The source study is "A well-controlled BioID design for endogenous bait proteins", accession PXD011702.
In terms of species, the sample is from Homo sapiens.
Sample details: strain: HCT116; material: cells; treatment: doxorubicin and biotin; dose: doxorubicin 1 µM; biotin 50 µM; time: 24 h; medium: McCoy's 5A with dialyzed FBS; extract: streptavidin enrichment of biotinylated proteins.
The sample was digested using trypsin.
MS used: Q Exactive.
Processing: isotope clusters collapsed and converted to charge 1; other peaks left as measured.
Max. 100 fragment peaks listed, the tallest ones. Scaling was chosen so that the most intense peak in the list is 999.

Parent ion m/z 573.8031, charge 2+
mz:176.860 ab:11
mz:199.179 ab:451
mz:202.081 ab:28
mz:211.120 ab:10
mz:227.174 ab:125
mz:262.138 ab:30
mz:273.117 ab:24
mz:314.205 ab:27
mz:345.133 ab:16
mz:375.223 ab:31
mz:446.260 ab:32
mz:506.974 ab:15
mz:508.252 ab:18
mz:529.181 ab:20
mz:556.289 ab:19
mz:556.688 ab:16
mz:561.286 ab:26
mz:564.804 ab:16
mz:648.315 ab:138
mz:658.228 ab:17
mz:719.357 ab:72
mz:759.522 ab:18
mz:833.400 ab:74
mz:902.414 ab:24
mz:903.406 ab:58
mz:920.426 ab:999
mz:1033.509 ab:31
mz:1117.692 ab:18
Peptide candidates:
  LISNASDALDK: high, 99%
Calculated mass: 1145.5928 Da
Cleavages seen: 9 of 10
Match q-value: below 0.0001
Measured neutral mass: 1145.592 Da
Specificity: one end was not made by the enzyme
Order not fixed by the main ion series: D10-K11
Ions assigned: {"262.14": "y2", "375.22": "y3", "446.26": "y4", "561.29": "y5", "648.32": "y6", "719.36": "y7", "833.40": "y8", "920.43": "y9", "1033.51": "y10", "227.17": "b2", "314.21": "b3", "902.41": "y9-H2O", "903.41": "y9-NH3", "508.25": "y10-H2O^2+", "199.18": "a2", "564.80": "precursor-H2O^2+", "202.08": "internal-SN", "273.12": "internal-SNA"}